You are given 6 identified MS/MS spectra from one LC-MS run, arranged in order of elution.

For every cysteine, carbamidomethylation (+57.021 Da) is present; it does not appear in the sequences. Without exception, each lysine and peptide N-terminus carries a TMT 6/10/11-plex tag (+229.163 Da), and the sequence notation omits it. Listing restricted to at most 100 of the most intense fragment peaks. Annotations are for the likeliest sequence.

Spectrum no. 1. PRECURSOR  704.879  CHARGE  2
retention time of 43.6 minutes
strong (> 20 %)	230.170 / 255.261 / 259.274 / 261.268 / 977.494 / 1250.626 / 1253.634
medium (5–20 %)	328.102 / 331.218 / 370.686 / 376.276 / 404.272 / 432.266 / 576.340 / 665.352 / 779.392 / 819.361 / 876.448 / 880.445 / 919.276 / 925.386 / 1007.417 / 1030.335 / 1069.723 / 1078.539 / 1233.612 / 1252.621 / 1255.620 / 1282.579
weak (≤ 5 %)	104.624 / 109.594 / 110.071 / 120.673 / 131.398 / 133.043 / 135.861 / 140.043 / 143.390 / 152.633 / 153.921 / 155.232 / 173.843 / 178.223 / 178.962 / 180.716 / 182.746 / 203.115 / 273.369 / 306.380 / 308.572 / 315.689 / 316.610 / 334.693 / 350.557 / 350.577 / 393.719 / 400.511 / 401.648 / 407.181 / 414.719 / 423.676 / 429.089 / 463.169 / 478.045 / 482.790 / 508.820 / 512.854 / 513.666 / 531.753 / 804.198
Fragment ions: 376.276 is y_1 +K, 665.352 is y_3 +CE, 779.392 is y_4 +N, 880.445 is y_5 +T, 977.494 is y_6 +P, 1078.539 is y_7 +T, 331.218 is b_1 +T, 432.266 is b_2 +T, 404.272 is a_2, 133.043 is imm. C(cam), 230.170 is whole tag
Candidates, best first:
1) TTPTNCEK - 99%

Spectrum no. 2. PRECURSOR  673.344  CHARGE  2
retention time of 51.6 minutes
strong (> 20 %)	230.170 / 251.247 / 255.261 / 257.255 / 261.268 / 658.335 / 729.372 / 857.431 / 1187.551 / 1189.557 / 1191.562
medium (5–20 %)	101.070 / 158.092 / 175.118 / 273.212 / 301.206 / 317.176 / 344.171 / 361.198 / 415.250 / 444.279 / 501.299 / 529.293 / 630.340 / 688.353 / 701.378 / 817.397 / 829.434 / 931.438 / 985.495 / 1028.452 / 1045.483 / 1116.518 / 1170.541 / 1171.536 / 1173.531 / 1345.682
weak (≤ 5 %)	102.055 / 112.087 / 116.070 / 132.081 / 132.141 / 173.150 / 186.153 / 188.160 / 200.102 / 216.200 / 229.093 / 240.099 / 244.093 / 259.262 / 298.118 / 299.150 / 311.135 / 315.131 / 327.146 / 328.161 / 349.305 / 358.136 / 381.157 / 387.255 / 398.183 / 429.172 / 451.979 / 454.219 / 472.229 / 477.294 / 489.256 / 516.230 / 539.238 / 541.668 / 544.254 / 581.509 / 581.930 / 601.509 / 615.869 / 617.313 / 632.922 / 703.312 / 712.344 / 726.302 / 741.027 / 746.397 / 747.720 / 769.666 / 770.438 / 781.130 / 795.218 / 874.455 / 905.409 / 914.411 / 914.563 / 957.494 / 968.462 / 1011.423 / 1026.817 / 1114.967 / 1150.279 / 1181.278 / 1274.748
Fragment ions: 175.118 is y_1 +R, 361.198 is y_2 +W, 489.256 is y_3 +Q, 617.313 is y_4 +Q, 688.353 is y_5 +A, 817.397 is y_6 +E, 931.438 is y_7 +N, 1045.483 is y_8 +N, 301.206 is b_1 +A, 415.250 is b_2 +N, 529.293 is b_3 +N, 658.335 is b_4 +E, 729.372 is b_5 +A, 857.431 is b_6 +Q, 985.495 is b_7 +Q, 158.092 is y_1-NH3, 344.171 is y_2-NH3, 472.229 is y_3-NH3, 914.411 is y_7-NH3, 1028.452 is y_8-NH3, 712.344 is b_5-NH3, 968.462 is b_7-NH3, 273.212 is a_1, 387.255 is a_2, 501.299 is a_3, 630.340 is a_4, 701.378 is a_5, 829.434 is a_6, 957.494 is a_7, 1345.682 is prec, 315.131 is int(NEA), 328.161 is int(AQQ), 358.136 is int(NNE), 429.172 is int(NNEA), 101.070 is imm. Q, 102.055 is imm. E, 112.087 is imm. R-NH3, 230.170 is whole tag
Candidates, best first:
1) ANNEAQQWR - 99%

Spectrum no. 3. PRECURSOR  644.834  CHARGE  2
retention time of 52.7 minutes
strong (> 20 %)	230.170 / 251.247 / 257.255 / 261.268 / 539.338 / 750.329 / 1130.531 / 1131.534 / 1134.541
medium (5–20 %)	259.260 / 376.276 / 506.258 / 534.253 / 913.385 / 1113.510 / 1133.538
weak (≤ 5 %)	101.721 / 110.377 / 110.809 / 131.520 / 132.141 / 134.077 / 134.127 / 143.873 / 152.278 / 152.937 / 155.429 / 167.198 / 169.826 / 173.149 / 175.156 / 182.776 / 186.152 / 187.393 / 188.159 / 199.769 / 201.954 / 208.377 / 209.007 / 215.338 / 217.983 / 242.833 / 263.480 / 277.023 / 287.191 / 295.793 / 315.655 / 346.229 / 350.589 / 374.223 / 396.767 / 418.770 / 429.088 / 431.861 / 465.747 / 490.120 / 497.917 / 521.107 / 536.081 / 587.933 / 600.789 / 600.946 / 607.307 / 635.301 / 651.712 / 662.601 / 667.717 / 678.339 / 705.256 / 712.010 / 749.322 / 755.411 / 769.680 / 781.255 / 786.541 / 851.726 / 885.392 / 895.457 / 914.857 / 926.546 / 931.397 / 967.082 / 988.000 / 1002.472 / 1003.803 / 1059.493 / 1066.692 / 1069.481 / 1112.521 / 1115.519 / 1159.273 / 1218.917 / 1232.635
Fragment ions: 376.276 is y_1 +K, 539.338 is y_2 +Y, 755.411 is y_4 +TD, 1002.472 is y_6 +SC, 287.191 is b_1 +G, 374.223 is b_2 +S, 534.253 is b_3 +C, 635.301 is b_4 +T, 750.329 is b_5 +D, 913.385 is b_6 +Y, 346.229 is a_2, 506.258 is a_3, 607.307 is a_4, 885.392 is a_6, 230.170 is whole tag
Candidates, best first:
1) GSCTDYK - 98%

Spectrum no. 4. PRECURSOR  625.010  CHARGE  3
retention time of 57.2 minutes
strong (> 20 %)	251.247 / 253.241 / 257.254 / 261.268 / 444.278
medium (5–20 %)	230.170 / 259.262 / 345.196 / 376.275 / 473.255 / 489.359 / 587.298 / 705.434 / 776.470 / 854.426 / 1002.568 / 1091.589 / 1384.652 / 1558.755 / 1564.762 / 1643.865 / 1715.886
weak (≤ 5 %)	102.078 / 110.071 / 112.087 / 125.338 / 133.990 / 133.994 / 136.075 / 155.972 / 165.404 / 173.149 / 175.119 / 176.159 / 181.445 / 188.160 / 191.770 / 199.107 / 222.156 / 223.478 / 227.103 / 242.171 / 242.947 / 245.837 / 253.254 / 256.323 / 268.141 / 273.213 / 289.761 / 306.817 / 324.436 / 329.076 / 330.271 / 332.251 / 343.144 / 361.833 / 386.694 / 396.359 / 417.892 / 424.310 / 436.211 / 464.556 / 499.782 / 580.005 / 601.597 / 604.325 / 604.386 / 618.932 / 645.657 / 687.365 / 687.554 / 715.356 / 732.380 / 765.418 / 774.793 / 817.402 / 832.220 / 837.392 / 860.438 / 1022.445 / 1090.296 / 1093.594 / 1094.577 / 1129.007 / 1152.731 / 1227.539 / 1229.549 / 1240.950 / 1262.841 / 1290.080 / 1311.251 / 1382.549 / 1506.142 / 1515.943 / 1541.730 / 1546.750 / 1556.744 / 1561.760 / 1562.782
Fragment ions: 376.275 is y_1 +K, 489.359 is y_2 +I, 604.386 is y_3 +D, 705.434 is y_4 +T, 776.470 is y_5 +A, 1002.568 is y_7 +PE, 345.196 is b_1 +D, 473.255 is b_2 +Q, 587.298 is b_3 +N, 715.356 is b_4 +Q, 1384.652 is b_10, 854.426 is b_5-NH3, 687.365 is a_4, 112.087 is imm. R-NH3, 230.170 is whole tag
Candidates, best first:
1) DQNQRPEATDIK - 90%

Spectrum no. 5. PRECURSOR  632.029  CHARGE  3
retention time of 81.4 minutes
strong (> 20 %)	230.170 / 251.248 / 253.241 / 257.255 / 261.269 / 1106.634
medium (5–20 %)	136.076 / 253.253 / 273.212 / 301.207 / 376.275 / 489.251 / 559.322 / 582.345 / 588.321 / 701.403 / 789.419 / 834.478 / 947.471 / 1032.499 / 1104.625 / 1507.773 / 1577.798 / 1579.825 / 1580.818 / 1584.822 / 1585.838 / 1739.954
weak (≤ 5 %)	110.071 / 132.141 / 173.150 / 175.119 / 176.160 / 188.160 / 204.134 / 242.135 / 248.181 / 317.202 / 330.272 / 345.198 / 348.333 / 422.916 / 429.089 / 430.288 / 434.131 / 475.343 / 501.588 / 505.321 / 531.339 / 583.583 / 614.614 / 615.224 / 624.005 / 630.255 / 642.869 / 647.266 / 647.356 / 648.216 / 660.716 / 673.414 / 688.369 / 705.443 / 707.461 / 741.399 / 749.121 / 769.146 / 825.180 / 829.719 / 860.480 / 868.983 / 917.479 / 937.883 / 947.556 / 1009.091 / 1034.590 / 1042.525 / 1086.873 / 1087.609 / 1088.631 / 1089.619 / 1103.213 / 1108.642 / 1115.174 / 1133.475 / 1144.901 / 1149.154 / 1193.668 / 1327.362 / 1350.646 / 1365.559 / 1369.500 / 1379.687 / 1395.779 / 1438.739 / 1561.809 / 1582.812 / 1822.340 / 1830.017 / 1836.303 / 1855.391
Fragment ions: 376.275 is y_1 +K, 505.321 is y_2 +E, 1106.634 is y_5 +EDK, 1193.668 is y_6 +S, 345.198 is b_1 +D, 489.251 is b_3 +GS, 588.321 is b_4 +V, 701.403 is b_5 +L, 917.479 is b_7 +SE, 1032.499 is b_8 +D, 1088.631 is y_5-H2O, 1089.619 is y_5-NH3, 317.202 is a_1, 230.170 is whole tag
Candidates, best first:
1) DGSVLSEDKEK - 90%

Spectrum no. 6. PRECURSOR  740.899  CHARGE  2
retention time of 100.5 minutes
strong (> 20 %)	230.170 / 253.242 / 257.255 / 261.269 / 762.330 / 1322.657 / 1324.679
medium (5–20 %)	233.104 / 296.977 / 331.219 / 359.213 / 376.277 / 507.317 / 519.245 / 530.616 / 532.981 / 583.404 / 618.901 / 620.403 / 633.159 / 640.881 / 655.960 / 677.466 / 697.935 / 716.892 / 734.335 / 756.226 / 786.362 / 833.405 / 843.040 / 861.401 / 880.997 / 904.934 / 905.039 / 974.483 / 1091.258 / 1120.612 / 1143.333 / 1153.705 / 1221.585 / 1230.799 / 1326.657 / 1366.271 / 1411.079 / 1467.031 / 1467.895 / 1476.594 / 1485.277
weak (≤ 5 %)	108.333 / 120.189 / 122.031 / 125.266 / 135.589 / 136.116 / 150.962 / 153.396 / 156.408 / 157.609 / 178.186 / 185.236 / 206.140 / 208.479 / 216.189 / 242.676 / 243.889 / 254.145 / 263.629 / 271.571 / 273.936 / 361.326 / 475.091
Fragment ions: 376.277 is y_1 +K, 507.317 is y_2 +M, 620.403 is y_3 +L, 359.213 is b_1 +E, 519.245 is b_2 +C, 762.330 is b_4 +EN, 861.401 is b_5 +V, 974.483 is b_6 +L, 331.219 is a_1, 734.335 is a_4, 833.405 is a_5, 230.170 is whole tag
Candidates, best first:
1) ECENVLMK - 90%

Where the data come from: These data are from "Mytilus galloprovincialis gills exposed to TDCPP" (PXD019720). The sample analysed here came from Mytilus galloprovincialis. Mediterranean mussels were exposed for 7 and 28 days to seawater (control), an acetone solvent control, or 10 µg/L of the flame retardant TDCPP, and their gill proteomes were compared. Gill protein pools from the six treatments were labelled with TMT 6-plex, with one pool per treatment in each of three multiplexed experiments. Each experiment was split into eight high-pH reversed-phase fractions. Recorded for this sample: run type: fraction series; material: gills; mixed conditions: control, solvent control (acetone) and TDCPP 10 µg/L at 7 and 28 days; extract: high pH reversed-phase peptide fraction; fraction: fraction 3. Digest: trypsin. Spectrometer: LTQ Orbitrap Elite.